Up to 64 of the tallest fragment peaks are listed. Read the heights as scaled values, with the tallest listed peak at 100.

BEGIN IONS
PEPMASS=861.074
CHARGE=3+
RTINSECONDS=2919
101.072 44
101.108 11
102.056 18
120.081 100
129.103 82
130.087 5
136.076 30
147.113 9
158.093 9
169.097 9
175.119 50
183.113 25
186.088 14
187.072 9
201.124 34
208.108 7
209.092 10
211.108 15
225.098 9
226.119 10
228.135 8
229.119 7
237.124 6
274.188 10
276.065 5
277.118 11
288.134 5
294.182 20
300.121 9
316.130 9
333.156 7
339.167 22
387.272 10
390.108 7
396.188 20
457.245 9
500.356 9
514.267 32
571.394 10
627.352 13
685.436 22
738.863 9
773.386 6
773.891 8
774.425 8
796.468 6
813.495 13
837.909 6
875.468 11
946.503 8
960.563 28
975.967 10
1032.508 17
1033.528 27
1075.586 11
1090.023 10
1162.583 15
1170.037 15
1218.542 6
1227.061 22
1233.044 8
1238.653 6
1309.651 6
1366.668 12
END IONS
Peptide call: KNC[Carbamidomethyl]DLFEEVGEYDFQNALIVR and a sodium ion in place of a proton (+21.982 Da), position not fixed by the fragments
Assignment confidence: 0.90
Source protein: Albumin (ALB, P35747); Location: 413-433; Observed mass: 2580.200 Da
Fragment annotation: 101.072 -> imm. Q, 101.108 -> a1, 102.056 -> imm. E, 120.081 -> imm. F, 136.076 -> imm. Y, 158.093 -> y1-NH3, 175.119 -> y1, 186.088 -> NA internal, 201.124 -> DL-CO internal, 226.119 -> b2-NH3, 229.119 -> DL internal, 274.188 -> y2, 276.065 -> C[Carbamidomethyl]D internal, 277.118 -> FE internal, 387.272 -> y3, 390.108 -> NC[Carbamidomethyl]D internal, 500.356 -> y4, 571.394 -> y5, 685.436 -> y6, 773.386 -> y13²⁺, 773.891 -> y13²⁺ 13C, 796.468 -> y7-NH3, 813.495 -> y7, 837.909 -> y14²⁺, 960.563 -> y8, 975.967 -> y16²⁺, 1032.508 -> y17²⁺, 1075.586 -> y9, 1090.023 -> y18²⁺, 1170.037 -> y19²⁺, 1218.542 -> y20-NH3²⁺, 1227.061 -> y20²⁺, 1238.653 -> y10

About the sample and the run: Sample species: Equus caballus. Conditions of this sample: material: synovial fluid; extract: native (no depletion). The peptides come from proteins digested with trypsin. Measurements were performed with Q Exactive as the instrument.